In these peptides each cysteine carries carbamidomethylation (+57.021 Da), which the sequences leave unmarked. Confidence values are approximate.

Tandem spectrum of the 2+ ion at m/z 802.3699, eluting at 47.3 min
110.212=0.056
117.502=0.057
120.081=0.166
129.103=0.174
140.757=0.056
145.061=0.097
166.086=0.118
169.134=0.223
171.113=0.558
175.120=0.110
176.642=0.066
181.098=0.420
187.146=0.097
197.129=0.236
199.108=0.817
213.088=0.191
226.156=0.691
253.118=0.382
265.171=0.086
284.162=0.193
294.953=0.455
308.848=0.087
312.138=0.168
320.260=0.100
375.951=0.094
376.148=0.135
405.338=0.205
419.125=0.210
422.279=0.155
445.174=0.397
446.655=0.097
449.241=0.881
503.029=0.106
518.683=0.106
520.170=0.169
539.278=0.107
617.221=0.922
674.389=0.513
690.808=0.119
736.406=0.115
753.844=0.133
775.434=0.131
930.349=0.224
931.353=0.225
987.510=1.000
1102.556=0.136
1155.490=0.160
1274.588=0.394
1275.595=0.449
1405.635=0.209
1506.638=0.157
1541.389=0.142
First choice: PTMDGDPDTPKPVSF
ID confidence: confident
Modifications: none
Chemical formula: C70H106N16O25S
Monoisotopic mass: 1602.7236 Da
Mass error: +1.0 ppm
Share of listed intensity explained: 78%
Bonds covered: 11 of 14
Protein match: Cathelicidin antimicrobial peptide (CAMP, P49913)
Species: Homo sapiens
Neutral mass: 1602.725 Da
Fragment matches: y9 (987.51) | b6 (617.22) | y4 (449.24) | b2 (199.11) | int(PK) (226.16) | a2 (171.11) | y6 (674.39) | y12 isotope (1275.60) | b2-18 (181.10) | b4 (445.17) | y12 (1274.59) | y2 (253.12) | int(PV) (197.13) | b9 isotope (931.35) | b9 (930.35) | int(PV-28) (169.13) | int(MDGD) (419.13) | y13 (1405.64) | int(PVS) (284.16) | int(DP) (213.09) | b3-18 (312.14) | imm(F) (120.08) | b11 (1155.49) | int(PKPV) (422.28) | y10 (1102.56) | y14^2+ (753.84) | y7 (775.43) | y1 (166.09) | int(PDTPK) (539.28)

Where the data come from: The sample was prepared from Homo sapiens. These are HCD spectra.